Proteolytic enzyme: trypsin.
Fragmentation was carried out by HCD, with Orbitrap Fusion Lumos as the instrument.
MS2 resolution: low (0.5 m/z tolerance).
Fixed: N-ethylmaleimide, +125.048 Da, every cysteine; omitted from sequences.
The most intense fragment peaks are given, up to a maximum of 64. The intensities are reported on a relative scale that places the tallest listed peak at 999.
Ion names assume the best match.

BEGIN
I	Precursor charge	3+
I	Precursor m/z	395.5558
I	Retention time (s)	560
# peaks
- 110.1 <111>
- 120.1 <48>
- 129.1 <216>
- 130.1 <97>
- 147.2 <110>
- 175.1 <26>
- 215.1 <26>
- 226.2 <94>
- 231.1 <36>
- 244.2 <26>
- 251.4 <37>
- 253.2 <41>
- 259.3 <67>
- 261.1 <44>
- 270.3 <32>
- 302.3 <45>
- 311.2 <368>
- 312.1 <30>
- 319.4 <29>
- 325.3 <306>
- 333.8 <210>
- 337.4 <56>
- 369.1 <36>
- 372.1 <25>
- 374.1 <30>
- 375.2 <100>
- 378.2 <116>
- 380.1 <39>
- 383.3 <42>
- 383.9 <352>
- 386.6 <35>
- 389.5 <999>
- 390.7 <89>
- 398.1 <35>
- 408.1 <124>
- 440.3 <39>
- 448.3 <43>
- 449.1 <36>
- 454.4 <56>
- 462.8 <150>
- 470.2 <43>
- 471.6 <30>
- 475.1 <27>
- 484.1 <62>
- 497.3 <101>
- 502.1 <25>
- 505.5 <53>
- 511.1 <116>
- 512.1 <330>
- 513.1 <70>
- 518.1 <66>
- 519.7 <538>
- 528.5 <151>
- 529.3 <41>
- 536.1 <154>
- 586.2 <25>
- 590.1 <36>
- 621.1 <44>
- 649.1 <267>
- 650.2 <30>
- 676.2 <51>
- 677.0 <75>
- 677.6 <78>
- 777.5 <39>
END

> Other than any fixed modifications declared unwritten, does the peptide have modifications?
No, nothing to report.

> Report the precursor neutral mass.
Taking the proton mass 1.00728 off the m/z and then multiplying by 3 gives 1183.646 Da.

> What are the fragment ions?
261.1 y2 +NK, 408.1 y3 +F, 512.1 b4, 649.1 b5 +H, 325.3 b5(2+), 462.8 b7(2+) +QF, 519.7 b8(2+) +N, 511.1 b8-NH3(2+) or b8-H2O(2+), 536.1 y4 or y8(2+), 110.1 imm H, 513.1 b4 isotope, 650.2 b5 isotope

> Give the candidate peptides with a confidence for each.
LRLEHQFNK (secure)

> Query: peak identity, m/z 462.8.
m/z: 462.8 | Ion: b7(2+) | Description: the first 7 residues (LRLEHQF), charge 2+

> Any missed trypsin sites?
Yes, 1: after R2.

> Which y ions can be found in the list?
y2 and y3.